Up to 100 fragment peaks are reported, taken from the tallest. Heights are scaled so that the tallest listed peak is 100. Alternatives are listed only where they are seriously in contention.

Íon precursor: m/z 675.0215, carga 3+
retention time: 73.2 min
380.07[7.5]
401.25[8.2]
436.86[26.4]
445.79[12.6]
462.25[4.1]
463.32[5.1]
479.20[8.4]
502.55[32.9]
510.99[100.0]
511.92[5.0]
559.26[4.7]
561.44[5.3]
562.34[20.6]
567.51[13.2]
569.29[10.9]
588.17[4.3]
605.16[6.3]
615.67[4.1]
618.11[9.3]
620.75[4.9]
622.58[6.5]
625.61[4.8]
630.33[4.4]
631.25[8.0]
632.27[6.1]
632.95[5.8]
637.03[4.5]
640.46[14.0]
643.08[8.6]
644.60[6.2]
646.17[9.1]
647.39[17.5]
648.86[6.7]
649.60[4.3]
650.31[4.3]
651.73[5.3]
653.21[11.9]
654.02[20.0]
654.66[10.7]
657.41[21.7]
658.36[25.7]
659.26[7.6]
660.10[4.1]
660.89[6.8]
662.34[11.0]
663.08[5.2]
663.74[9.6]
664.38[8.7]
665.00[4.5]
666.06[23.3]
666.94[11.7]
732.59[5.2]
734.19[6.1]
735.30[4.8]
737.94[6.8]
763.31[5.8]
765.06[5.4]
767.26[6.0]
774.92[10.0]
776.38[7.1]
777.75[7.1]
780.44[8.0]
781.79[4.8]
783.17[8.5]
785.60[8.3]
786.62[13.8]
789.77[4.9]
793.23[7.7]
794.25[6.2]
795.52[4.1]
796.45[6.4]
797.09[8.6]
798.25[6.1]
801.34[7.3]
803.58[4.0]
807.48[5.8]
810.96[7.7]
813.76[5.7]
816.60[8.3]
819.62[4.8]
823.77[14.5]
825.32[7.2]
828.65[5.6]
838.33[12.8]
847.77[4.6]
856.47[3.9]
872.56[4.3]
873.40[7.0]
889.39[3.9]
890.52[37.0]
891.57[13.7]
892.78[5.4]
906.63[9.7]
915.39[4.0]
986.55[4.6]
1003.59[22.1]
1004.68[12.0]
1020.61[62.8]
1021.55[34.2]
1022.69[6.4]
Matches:
- YK[+43.0058]VLNASAIPEGQFIDSK: 0.65
- [+43.0058]-YKVLNASAIPEGQFIDSK: 0.20
The doubt is over which residue is modified.
Measured neutral mass: 2022.043 Da
Fragment annotation, taking the likeliest candidate: 510.99 -> y9²⁺, 1020.61 -> y9, 890.52 -> b8, 1021.55 -> y9 M+1, 502.55 -> b9²⁺, 1003.59 -> b9, 891.57 -> b8 M+1, 567.51 -> y10²⁺, 838.33 -> b15²⁺, 445.79 -> b8²⁺, 1004.68 -> b9 M+1, 732.59 -> b6

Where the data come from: Species of origin: Mus musculus. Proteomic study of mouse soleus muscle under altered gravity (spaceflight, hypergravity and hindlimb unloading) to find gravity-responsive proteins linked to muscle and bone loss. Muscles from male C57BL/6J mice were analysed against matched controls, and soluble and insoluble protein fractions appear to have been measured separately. The sample: strain: C57BL/6J; material: soleus muscle; treatment: hindlimb unloading. Proteins were cut into peptides with trypsin. The instrument used was LTQ Orbitrap Elite. Low-resolution MS/MS; allow 0.5 m/z on fragment masses.